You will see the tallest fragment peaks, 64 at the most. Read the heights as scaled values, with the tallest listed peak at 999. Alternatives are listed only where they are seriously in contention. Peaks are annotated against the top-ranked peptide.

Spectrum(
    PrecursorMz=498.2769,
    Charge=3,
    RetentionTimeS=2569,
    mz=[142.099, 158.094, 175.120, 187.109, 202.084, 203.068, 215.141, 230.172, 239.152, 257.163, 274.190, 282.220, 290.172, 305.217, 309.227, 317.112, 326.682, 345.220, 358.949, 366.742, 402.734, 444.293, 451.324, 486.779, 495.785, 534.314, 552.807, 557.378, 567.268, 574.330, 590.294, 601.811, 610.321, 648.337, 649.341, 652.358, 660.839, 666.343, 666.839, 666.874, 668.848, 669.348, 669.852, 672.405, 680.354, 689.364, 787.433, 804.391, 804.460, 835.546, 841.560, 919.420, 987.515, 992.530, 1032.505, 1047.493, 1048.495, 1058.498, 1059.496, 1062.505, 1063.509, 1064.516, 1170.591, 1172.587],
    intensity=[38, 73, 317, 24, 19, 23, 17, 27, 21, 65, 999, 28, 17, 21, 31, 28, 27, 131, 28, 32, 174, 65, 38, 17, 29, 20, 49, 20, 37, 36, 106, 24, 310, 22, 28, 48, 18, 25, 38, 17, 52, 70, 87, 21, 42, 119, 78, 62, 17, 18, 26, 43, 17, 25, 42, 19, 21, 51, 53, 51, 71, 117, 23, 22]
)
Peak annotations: y1 (175.120) | y2 (274.190) | y5 (590.294) | y6 (689.364) | y7 (804.391) | y8 (919.420) | y9 (1032.505) | b3++ (345.220) | b4 (804.460) | b4++ (402.734) | b6++ (495.785) | b7++ (552.807) | b8++ (610.321) | y1-NH3 (158.094) | y2-NH3 (257.163) | b2-NH3 (557.378) | b3-NH3 (672.405) | b4-NH3 (787.433) | b6-H2O++ (486.779) | b8-NH3++ (601.811) | internal VS (187.109) | internal SN (202.084) | internal SND (317.112) | intact tag (305.217)
Top candidate: [TMTpro]-RLDDVSNDVR [0.99]
Modifications: a TMTpro tag on the N-terminus | Matched intensity: 66% | Cleavages seen: 9 of 9 | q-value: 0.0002 | Protein: Dynein axonemal assembly factor 5 (Dnaaf5, B9EJR8) | Position in protein: 749-758 | Protein's organism: Mus musculus | Measured neutral mass: 1491.809 Da

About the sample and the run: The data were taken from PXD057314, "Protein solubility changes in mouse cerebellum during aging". The sample originates from Mus musculus. Sample details: run type: fraction series; material: cerebellum; fraction: 42. The protein sample was treated with trypsin for digestion. MS2 spectra: HCD, acquired on Orbitrap Exploris 480.